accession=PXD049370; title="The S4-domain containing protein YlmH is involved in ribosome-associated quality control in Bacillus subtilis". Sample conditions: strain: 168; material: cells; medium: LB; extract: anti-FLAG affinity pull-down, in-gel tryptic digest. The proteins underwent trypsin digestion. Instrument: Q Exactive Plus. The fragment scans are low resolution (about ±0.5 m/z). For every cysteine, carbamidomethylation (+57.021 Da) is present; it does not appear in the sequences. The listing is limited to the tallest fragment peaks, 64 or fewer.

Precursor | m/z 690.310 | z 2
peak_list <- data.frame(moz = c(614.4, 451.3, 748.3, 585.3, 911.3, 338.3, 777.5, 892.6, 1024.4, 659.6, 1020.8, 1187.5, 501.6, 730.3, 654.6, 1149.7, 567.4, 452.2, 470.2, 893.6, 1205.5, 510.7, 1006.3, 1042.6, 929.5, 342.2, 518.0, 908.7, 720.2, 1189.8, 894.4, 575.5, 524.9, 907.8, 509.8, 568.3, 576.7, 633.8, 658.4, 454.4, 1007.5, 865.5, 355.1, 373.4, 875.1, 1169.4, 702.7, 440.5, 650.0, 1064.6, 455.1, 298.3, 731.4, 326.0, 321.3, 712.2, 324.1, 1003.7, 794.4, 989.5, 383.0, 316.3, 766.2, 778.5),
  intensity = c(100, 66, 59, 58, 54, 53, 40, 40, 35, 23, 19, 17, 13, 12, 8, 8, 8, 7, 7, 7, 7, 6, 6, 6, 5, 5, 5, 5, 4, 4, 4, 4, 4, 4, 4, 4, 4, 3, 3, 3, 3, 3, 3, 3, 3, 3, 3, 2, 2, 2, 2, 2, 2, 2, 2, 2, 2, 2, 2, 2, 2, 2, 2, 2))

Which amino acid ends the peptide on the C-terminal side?
R = arginine.

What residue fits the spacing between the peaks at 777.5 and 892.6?
Spacing 115.1 -> aspartate (D), residue mass 115.0.

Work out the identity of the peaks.
338.3,y2
451.3,y3
614.4,y4
777.5,y5
892.6,y6
1020.8,y7
1149.7,y8
929.5,b7
1042.6,b8
1205.5,b9
321.3,y2-17
342.2,b3-18
585.3,b5-18
1187.5,b9-18
452.2,y3 M+1
778.5,y5 M+1
893.6,y6 M+1

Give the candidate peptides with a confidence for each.
ETEQDYYLYR
Match confidence: 99%

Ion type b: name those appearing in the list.
b7, b8 and b9.

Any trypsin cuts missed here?
Missed cleavages: none.